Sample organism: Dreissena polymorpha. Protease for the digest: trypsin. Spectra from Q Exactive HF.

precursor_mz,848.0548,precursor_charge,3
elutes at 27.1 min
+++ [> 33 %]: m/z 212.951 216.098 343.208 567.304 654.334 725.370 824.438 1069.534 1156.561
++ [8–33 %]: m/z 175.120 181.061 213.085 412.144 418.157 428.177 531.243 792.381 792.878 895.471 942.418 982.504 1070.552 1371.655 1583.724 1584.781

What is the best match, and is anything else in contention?
SQSDLQGGGEPDSQSSSAVASPAHSR (99%)

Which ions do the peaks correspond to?
175.120: y1; 213.085: int. PD; 216.098: b2; 418.157: b4; 428.177: int. PDSQ; 531.243: b5; 567.304: y5; 654.334: y6; 725.370: y7; 792.381: y16^2; 792.878: y16^2 M+1; 824.438: y8; 895.471: y9; 942.418: y20^2; 982.504: y10; 1069.534: y11; 1156.561: y12; 1371.655: y14; 1583.724: y16